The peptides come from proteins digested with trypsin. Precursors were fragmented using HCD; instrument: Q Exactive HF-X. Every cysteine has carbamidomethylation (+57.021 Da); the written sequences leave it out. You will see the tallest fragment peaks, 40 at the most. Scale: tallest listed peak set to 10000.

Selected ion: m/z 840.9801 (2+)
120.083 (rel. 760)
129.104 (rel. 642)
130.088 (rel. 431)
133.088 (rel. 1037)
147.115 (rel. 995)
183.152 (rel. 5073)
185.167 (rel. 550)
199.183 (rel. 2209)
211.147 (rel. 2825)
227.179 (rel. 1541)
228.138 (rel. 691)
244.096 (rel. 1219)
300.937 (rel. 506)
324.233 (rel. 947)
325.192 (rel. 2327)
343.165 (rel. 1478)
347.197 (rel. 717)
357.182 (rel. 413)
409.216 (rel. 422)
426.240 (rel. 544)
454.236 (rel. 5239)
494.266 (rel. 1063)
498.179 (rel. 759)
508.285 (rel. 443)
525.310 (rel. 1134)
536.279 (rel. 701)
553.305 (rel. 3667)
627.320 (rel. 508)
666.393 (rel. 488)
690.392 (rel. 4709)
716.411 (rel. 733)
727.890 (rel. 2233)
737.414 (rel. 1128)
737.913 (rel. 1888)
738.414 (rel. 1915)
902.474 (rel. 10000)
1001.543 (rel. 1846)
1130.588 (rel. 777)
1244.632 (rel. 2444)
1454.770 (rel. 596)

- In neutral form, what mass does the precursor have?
  Result 1679.946 Da; calc: (m/z − 1.00728) × 2.

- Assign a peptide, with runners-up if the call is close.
  1) ILPINEVPDPVFAEK (prob. 99%)

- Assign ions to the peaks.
  902.47 [y8], 454.24 [int PINE], 183.15 [int LP-CO], 690.39 [y6], 553.31 [int PINEV], 211.15 [int LP], 1244.63 [y11], 325.19 [int PIN], 727.89 [y13 2+], 199.18 [a2], 1001.54 [y9], 227.18 [b2], 343.17 [int NEV], 244.10 [int NE], 494.27 [y4], 147.12 [y1], 324.23 [b3], 1130.59 [y10], 120.08 [immonium F], 347.20 [y3], 228.14 [int IN], 129.10 [y1-H2O], 1454.77 [y13], 627.32 [int PDPVFA], 130.09 [y1-NH3], 409.22 [int VPDP], 357.18 [int INE]

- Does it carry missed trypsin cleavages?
  No site was missed.

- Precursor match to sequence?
  Calculation gives m/z 840.9640, hence an error of +19.2 ppm.

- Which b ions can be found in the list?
  b2 and b3.